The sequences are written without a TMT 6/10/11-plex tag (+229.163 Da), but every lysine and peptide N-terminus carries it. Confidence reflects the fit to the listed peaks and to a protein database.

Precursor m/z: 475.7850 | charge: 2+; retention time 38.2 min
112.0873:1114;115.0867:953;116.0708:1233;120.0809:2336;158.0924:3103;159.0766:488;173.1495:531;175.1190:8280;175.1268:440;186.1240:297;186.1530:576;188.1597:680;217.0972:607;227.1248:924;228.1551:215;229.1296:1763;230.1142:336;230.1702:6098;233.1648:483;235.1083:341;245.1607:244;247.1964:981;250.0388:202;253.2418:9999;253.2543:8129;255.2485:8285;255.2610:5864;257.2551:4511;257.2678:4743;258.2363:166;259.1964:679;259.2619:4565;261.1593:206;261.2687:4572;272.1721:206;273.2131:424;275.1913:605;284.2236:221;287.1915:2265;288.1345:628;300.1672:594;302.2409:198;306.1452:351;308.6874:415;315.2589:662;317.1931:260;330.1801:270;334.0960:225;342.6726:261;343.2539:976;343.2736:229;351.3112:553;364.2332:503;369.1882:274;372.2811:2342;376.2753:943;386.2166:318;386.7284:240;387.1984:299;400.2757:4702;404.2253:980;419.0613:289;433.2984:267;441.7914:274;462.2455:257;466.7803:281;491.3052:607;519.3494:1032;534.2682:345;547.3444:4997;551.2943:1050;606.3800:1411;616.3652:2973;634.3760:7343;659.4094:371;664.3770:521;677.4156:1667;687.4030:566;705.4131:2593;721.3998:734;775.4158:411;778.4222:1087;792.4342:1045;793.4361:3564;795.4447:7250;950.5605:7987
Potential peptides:
1) GLFSAAR: confident, 99%
Mods: only the fixed ones; Molecular formula: C40[13C]4H72N11[15N]O11; Monoisotopic mass: 949.5548 Da; Error: +0.7 ppm; Share of listed intensity explained: 45%; Bonds covered: 6 of 6; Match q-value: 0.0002
Labelled peaks: 112.0873 (imm R-NH3); 120.0809 (imm F); 158.0924 (y1-NH3); 175.1190 (y1); 229.1296 (y2-NH3); 230.1142 (internal SAA); 230.1702 (intact tag); 259.1964 (a1); 287.1915 (b1); 288.1345 (internal FSA-H2O); 300.1672 (y3-NH3); 306.1452 (internal FSA); 317.1931 (y3); 372.2811 (a2); 386.2166 (y4-H2O); 387.1984 (y4-NH3); 400.2757 (b2); 404.2253 (y4); 466.7803 (parent-H2O++); 519.3494 (a3); 534.2682 (y5-NH3); 547.3444 (b3); 551.2943 (y5); 606.3800 (a4); 616.3652 (b4-H2O); 634.3760 (b4); 664.3770 (y6); 677.4156 (a5); 687.4030 (b5-H2O); 705.4131 (b5); 950.5605 (parent)

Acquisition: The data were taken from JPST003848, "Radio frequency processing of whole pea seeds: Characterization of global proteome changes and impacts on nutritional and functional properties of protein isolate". Sample species: Lathyrus oleraceus subsp. oleraceus. Conditions of this sample: material: seed protein isolate. Enzyme used for proteolysis: trypsin. Measurements were performed with Q Exactive as the instrument.